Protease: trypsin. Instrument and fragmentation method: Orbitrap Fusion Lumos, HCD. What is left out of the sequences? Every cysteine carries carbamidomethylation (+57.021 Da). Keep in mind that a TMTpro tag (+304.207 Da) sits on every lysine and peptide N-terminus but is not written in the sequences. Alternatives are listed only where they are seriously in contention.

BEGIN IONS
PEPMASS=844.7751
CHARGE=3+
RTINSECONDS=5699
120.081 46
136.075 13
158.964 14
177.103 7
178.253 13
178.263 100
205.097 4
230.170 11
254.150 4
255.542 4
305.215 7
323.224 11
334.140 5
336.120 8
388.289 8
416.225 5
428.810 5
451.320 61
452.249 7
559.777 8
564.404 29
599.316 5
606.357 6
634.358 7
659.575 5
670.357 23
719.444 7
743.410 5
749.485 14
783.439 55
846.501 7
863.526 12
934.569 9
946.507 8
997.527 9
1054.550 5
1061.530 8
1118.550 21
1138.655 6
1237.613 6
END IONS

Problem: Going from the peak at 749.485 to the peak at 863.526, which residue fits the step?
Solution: gap=114.041; residue=asparagine (N); residue mass=114.043

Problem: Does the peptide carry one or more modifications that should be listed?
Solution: Yes, namely oxidation on M1.

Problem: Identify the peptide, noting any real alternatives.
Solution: M(ox)FAIYDGFEGFANGQIK (near certain, 99%)

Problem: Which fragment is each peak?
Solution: 120.081 Imm-F; 136.075 Imm-Y; 177.103 internal-GF-CO; 205.097 internal-GF; 305.215 whole tag; 334.140 internal-GFE; 336.120 internal-YDG; 451.320 y1; 452.249 b1; 564.404 y2; 599.316 b2; 606.357 b3-CH4SO; 634.358 y9^2; 670.357 b3; 719.444 b4-CH4SO; 749.485 y4; 783.439 b4; 846.501 y5-NH3; 863.526 y5; 934.569 y6; 946.507 b5; 997.527 b6-CH4SO; 1054.550 b7-CH4SO; 1061.530 b6; 1118.550 b7; 1138.655 y8

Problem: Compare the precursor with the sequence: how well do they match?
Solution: Computed m/z 844.7745, giving +0.7 ppm error.

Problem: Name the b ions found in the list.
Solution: b1, b2, b3, b4, b5, b6 and b7.

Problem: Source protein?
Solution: ATP-dependent 6-phosphofructokinase, platelet type (Pfkp, Q9WUA3), residues 442 to 458.

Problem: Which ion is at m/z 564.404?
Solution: The identity of the m/z 564.404 peak is y2: the last 2 residues (IK), charge 1+.